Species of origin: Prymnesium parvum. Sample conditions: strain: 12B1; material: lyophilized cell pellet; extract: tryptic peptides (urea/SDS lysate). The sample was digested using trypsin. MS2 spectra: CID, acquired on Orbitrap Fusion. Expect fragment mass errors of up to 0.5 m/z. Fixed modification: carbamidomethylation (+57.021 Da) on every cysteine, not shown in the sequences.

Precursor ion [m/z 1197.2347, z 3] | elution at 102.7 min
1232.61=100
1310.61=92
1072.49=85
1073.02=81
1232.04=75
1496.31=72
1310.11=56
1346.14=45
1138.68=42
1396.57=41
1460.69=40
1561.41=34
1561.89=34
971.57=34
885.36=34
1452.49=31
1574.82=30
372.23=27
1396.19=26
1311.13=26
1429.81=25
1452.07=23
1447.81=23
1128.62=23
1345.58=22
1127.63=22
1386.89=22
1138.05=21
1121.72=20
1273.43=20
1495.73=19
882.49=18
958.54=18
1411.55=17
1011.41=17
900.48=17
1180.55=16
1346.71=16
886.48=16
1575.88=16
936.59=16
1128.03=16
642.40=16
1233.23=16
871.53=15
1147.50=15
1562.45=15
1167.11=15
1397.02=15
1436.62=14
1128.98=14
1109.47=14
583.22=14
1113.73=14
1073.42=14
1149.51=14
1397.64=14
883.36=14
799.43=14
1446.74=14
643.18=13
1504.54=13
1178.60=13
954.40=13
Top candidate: IGANLMAQTAGVSTMPWNGDGMTATLDKDGNVPQK
Estimated probability: 90%
Formula: C151H245N43O52S3 | Calculated monoisotopic mass: 3588.7011 Da | Error: -5.2 ppm | Intensity explained: 41% | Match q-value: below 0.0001 | Source protein: Acetyl-CoA carboxylase (AB1Y20_014521, A0AB34IBJ9) | Residues: 216-250 | Neutral mass: 3588.682 Da | Stretches of unproven order: I1-L5, A7-Q8, G11-V12, S13-T14, P16-D20, G21-M22, T23-T25, L26-D27, K28-D29, G30-V32, P33-K35
Interpreted peaks: 372.23 = y3+ | 583.22 = y17+++ or b6-NH3+ | 642.40 = y6+ | 799.43 = b8+ | 882.49 = b9-H2O+ | 885.36 = y8+ | 886.48 = y8+ iso1 | 900.48 = b9+ | 954.40 = b10-NH3+ | 971.57 = b10+ | 1072.49 = y20++ | 1113.73 = y10+ | 1127.63 = b12+ | 1138.05 = y21++ | 1232.04 = y23++ | 1310.61 = y25++ | 1345.58 = y26++ | 1386.89 = y13+ | 1396.57 = y27++ | 1446.74 = b15+ | 1495.73 = y29++ | 1561.41 = y30++ | 1574.82 = y15+ | 1575.88 = y15+ iso1